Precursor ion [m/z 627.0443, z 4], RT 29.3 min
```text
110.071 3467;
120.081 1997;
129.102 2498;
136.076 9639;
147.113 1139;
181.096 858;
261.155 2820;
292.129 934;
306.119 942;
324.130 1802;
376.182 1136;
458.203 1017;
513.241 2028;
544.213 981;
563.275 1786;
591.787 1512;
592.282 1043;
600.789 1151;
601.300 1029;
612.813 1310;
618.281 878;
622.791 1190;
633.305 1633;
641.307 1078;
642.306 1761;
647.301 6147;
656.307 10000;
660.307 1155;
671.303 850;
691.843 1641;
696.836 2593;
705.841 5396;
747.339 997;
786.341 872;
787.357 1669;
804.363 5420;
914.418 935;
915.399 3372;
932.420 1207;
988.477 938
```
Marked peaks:
mz,ion
147.113,y1
261.155,y2
376.182,y3
513.241,y4
660.307,y5
747.339,y6
804.363,y7
932.420,y8
324.130,b3
641.307,b6
592.282,b11++
656.307,b12++
705.841,b13++
129.102,y1-H2O
914.418,y8-H2O
915.399,y8-NH3
458.203,y8-NH3++
306.119,b3-H2O
647.301,b12-H2O++
696.836,b13-H2O++
622.791,p-NH3++++
292.129,internal YQ
110.071,imm. H
120.081,imm. F
136.076,imm. Y
Peptide matches:
1. EGHGFLVDRDGQVYQGSFHDNK (prob. 99%)
PTMs: none
Molecular formula: C109H157N33O36
Matched intensity: 79%
Bond coverage: 13 of 21
Residues whose order the peaks leave open: E1-H3, G4-L6, V7-G11

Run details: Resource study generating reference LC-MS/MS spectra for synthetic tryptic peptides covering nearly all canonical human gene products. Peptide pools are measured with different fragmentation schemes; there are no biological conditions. Sample conditions: run type: standard. Fragment ions were generated by HCD. Source: synthetic peptides.